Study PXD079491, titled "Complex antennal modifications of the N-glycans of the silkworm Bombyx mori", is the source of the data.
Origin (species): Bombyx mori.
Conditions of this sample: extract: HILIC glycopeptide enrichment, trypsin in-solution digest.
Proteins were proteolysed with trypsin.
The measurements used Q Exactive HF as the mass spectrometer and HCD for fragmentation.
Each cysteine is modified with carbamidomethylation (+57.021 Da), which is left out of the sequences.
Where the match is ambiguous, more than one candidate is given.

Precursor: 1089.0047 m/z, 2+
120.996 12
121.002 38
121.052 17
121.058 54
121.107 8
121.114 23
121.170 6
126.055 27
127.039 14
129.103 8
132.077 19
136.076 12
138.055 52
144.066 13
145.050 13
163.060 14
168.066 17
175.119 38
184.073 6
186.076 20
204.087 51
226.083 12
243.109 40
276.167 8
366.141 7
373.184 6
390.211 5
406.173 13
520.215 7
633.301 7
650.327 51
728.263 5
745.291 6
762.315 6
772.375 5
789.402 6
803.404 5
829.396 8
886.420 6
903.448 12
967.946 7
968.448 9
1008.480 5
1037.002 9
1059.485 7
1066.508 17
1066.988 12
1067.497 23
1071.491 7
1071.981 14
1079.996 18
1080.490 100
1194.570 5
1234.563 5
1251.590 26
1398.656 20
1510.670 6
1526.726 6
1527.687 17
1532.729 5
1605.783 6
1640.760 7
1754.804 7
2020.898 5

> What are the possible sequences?
NQYNNQFGQYNRPYNTR (confidence 0.99)

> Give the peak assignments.
y1 at 175.119; y2 at 276.167; y3 at 390.211; y5 at 650.327; y12++ at 772.375; y13++ at 829.396; y14++ at 886.420; y15++ at 967.946; b2 at 243.109; b3 at 406.173; b4 at 520.215; b6 at 762.315; b12 at 1527.687; y3-NH3 at 373.184; y5-NH3 at 633.301; y6-NH3 at 789.402; y7-NH3 at 903.448; y8-NH3 at 1066.508; y9-NH3 at 1194.570; y10-NH3 at 1251.590; y11-NH3 at 1398.656; y12-NH3 at 1526.726; y13-NH3 at 1640.760; y14-NH3 at 1754.804; b2-NH3 at 226.083; b6-NH3 at 745.291; precursor-H2O++ at 1079.996; precursor-NH3++ at 1080.490; imm. Y at 136.076; y15++ M+1 at 968.448

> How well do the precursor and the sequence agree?
The calculated m/z equals 1088.9990; accordingly, the error equals +5.2 ppm.

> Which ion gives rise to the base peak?
Assignment for m/z 1080.490: precursor-NH3++, i.e. the whole peptide after loss of ammonia.

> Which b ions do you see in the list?
b2, b3, b4, b6 and b12.

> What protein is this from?
Putative cuticle protein (BmorCPR53, C0H6P5), residues 184 to 200.